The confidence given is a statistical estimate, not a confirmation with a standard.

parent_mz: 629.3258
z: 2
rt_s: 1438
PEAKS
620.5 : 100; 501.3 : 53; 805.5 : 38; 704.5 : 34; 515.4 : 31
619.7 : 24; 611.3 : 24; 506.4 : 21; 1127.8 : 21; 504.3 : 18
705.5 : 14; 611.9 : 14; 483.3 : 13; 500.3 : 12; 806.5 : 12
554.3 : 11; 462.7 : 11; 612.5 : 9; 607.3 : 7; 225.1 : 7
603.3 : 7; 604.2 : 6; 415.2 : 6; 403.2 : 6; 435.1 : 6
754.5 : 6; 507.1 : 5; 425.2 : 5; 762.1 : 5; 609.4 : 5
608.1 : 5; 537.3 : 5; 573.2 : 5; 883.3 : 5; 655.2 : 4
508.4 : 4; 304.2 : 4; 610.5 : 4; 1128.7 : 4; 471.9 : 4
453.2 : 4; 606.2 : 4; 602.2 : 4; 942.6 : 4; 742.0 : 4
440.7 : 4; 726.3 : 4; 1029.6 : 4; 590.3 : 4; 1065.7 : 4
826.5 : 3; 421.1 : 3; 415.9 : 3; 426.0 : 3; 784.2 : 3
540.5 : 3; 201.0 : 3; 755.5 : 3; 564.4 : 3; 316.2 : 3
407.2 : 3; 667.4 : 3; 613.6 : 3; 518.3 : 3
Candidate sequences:
* IDSHTTVTVER (99%)
Formula: C52H88N16O20 | Precursor mass error: +0.8 ppm | Bond coverage: 8 of 10 | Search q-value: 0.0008 | Precursor neutral mass: 1256.637 Da | Cleavage: one end was not made by the enzyme
Marked peaks: 620.5: precursor-H2O++; 805.5: y7; 704.5: y6; 515.4: y9++; 506.4: y9-H2O++; 504.3: y4; 705.5: y6 iso1; 806.5: y7 iso1; 554.3: b5; 462.7: y8-H2O++; 603.3: y5; 403.2: y3; 435.1: b4-H2O; 754.5: b7; 425.2: a4; 655.2: b6; 304.2: y2; 471.9: y8++; 453.2: b4; 942.6: y8; 1029.6: y9; 201.0: a2; 755.5: b7 iso1; 316.2: b3

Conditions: The specimen is from Cutibacterium granulosum DSM 20700. The protease used was trypsin. Acquisition details: instrument Orbitrap Fusion Lumos, fragmentation CID. Expect fragment mass errors of up to 0.5 m/z.